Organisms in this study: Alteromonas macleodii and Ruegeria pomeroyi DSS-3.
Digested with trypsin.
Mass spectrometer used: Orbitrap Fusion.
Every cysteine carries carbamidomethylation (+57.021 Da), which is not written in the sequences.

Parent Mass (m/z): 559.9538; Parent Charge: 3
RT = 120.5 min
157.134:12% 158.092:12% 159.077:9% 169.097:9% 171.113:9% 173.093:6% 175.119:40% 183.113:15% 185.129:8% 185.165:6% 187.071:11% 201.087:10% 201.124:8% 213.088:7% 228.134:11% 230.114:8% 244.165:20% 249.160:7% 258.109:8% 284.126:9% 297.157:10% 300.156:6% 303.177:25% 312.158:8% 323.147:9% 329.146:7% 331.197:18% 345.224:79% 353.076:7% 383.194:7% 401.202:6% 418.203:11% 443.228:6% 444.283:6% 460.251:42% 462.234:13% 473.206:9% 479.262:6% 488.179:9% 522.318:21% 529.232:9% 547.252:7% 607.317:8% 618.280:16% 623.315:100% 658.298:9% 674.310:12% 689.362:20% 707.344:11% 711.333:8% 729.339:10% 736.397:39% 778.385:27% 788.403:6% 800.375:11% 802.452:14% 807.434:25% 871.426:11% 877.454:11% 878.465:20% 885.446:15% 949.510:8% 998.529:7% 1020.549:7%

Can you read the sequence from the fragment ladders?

Taking the precursor at m/z 559.9538 with its charge of 3+, we get a neutral mass of 1676.840 Da.

y series, C-terminal residue first, counted from water plus a proton (19.018):
y1 175.119: +156.101 = R
y3 345.224: +170.105 = possibly A + V, or G + L/I (order not shown)
y4 460.251: +115.027 = D
y5 623.315: +163.064 = Y
y6 736.397: +113.082 = L/I
y7 807.434: +71.037 = A
y8 878.465: +71.031 = A
y9 949.510: +71.045 = A
y10 1020.549: +71.039 = A
MH+ exceeds the last y ion by 657.30, corresponding to a gap that this step does not resolve

Starting from a proton (1.007), the b series reads from the N-terminus:
b? 187.071: +186.064 = possibly W, or A + D, or E + G (order not shown)
b? 300.156: +113.085 = L/I
b? 401.202: +101.046 = T
b? 658.298: +257.096 = possibly C(+57.02) + P, or E + Q (order not shown)
b? 729.339: +71.041 = A
b? 800.375: +71.036 = A

Partial sequence: <gap 186.064>LT<gap 257.096>AAAALYD<gap 170.105>R. Any L could be I.

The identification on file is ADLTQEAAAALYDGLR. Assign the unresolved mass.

AD accounts for the 186.064 gap (calc. 186.064).
QE accounts for the 257.096 gap (calc. 257.101).
GL accounts for the 170.105 gap (calc. 170.106).
Its calculated mass is 1676.837 Da, and the precursor gives 1676.840.

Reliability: 0.99
Peak labels: {"175.12": "y1", "345.22": "y3", "460.25": "y4", "623.32": "y5", "312.16": "y5^2+", "736.40": "y6", "807.43": "y7", "878.47": "y8", "949.51": "y9", "1020.55": "y10", "187.07": "b2", "300.16": "b3", "401.20": "b4", "658.30": "b6", "729.34": "b7", "800.38": "b8", "158.09": "y1-17", "443.23": "y4-17", "383.19": "b4-18", "711.33": "b7-18", "159.08": "a2", "157.13": "int AL-28", "171.11": "int GL", "173.09": "int EA-28", "185.13": "int AL", "201.09": "int EA", "230.11": "int TQ", "258.11": "int QE", "329.15": "int QEA"}
Further peaks fit a co-eluting peptide: NAHLGVDAVINMLSPK/3 at m/z 560.30, with y2 244.17, b3 323.15, y3 331.20, y4 444.28, y6 689.36, b7 707.34, b8 778.39, y7 802.45, b9 877.45